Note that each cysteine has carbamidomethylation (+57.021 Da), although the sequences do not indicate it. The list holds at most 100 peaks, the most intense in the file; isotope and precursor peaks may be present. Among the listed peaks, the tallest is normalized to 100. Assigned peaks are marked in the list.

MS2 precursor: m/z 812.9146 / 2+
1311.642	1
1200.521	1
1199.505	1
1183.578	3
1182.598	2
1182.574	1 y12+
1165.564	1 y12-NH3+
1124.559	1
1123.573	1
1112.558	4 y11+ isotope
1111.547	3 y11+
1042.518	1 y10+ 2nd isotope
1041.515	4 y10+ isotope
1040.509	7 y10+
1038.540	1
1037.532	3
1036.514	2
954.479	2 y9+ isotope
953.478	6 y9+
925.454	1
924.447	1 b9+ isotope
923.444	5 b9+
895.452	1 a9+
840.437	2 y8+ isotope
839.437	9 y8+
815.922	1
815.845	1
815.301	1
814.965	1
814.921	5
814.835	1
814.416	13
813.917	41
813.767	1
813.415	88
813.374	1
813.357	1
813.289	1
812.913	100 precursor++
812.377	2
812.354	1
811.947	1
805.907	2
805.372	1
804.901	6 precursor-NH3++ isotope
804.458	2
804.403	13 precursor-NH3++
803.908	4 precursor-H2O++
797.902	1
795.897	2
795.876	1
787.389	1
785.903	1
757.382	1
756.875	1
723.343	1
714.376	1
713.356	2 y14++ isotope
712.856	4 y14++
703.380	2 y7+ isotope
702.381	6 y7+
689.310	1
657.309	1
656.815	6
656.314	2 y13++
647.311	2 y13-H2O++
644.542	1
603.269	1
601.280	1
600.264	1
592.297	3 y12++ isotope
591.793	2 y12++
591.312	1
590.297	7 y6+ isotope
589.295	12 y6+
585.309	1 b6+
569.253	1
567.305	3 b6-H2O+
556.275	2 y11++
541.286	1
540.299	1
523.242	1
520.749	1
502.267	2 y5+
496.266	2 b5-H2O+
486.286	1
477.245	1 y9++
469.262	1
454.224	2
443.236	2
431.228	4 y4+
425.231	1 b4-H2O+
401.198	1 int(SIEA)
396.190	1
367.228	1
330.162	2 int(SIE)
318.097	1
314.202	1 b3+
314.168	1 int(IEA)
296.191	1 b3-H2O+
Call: LSIEAASNHISAGAQR
Assignment confidence: confident, 99%
Modified residues: none | Chemical formula: C67H113N23O24 | Monoisotopic mass: 1623.8329 Da | Precursor error: -11.2 ppm | Share of listed intensity explained: 52% | Bonds covered: 11 of 15 | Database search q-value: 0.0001 | Observed mass: 1623.815 Da | Termini: one end was not made by the enzyme | Residues whose order the peaks leave open: L1-S2, G13-R16

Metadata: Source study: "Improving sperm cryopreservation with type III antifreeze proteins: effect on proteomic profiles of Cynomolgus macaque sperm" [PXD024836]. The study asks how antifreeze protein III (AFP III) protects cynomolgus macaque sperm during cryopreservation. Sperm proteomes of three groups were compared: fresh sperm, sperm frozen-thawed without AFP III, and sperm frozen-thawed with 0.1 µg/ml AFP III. Conditions of this sample: organism: Macaca fascicularis; material: sperm. The proteins underwent trypsin digestion. These spectra were measured on timsTOF Pro.